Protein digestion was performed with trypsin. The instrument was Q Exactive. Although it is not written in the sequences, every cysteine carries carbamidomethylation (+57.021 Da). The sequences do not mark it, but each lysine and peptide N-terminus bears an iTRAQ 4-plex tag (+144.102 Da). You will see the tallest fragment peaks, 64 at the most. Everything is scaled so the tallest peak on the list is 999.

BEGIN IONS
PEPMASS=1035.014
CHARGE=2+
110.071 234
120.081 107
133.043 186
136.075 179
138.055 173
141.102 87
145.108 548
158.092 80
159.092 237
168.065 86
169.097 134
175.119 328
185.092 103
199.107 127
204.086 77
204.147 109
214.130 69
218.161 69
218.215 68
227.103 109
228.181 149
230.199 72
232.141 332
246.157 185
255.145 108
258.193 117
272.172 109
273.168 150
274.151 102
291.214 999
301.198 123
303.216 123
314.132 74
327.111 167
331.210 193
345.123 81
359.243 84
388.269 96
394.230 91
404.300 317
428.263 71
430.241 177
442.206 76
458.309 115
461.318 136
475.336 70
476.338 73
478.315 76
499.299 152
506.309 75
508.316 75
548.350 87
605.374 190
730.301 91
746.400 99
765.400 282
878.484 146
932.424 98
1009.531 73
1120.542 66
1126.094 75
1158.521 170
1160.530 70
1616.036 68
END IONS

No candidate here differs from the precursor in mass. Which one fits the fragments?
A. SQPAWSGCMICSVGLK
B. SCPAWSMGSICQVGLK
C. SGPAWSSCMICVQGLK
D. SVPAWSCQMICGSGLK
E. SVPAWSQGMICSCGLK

D (SVPAWSCQMICGSGLK). Matches among the b and y ions: 4 for A, 4 for B, 4 for C, 13 for D and 7 for E.

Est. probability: 99%
Peak annotations: y1 291.214 | whole tag 145.108 | b1 232.141 | y2 404.300 | y6 765.400 | imm(W) 159.092 | b2 331.210 | y5 605.374 | imm(C(cam)) 133.043 | b4 499.299 | y7 878.484 | y3 461.318 | a2 303.216 | a1 204.147 | b7 932.424 | int. PAWSCQ 730.301 | y4 548.350 | int. PAWS 442.206 | y8 1009.531 | b3 428.263 | y9-NH3 1120.542